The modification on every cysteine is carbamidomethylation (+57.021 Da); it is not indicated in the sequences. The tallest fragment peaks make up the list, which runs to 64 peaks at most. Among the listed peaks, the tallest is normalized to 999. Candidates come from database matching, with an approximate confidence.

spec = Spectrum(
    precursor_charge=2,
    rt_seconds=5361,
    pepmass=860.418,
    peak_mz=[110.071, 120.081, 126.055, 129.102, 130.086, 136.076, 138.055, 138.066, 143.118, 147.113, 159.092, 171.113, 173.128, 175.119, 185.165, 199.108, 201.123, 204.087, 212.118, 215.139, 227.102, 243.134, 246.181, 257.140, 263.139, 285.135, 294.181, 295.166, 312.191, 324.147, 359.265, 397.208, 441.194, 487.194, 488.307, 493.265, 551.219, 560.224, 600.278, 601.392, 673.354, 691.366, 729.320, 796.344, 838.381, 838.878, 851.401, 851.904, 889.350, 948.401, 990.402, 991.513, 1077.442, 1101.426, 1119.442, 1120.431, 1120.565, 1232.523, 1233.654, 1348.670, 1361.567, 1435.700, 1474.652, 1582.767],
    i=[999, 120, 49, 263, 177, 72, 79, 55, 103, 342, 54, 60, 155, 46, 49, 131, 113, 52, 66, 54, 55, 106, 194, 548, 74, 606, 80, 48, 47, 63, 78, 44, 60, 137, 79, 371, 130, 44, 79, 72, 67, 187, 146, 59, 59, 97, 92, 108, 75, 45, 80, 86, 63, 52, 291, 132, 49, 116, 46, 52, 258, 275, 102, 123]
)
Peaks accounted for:
m/z 110.071: Imm-H
m/z 285.135: b2+
m/z 257.140: a2+
m/z 147.113: y1+
m/z 1119.442: b9+
m/z 1435.700: y12+
m/z 129.102: y1-H2O+
m/z 1361.567: b11+
m/z 246.181: y2+
m/z 130.086: y1-NH3+
m/z 729.320: b6+
m/z 487.194: b4+
m/z 551.219: b9-H2O++
m/z 1582.767: y13+
m/z 120.081: Imm-F
m/z 1232.523: b10+
m/z 851.904: precursor-NH3++
m/z 243.134: int. LE
m/z 1474.652: b12+
m/z 991.513: y8+
m/z 990.402: b8+
m/z 600.278: b5+
m/z 488.307: y4+
m/z 359.265: y3+
m/z 889.350: b7+
m/z 601.392: y5+
m/z 215.139: int. LE-CO
m/z 1101.426: b9-H2O+
m/z 1348.670: y11+
m/z 1120.565: y9+
m/z 560.224: b9++
Putative peptide: HFSDLECTELELVK
Conf.: very high
Elemental formula: C75H118N18O26S
Calculated monoisotopic mass: 1718.8185 Da
Matched intensity: 68%
Bonds covered: 13 of 13
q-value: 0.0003
Protein match: Rod cGMP-specific 3',5'-cyclic phosphodiesterase subunit beta (PDE6B, P23439)
Location: 505-518
Measured neutral mass: 1718.821 Da

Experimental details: Species: Bos taurus. Sample details: material: rod outer segment membranes. Enzymatic digestion was performed using trypsin. Tandem mass spectra were obtained on Orbitrap Exploris 480 by means of HCD fragmentation.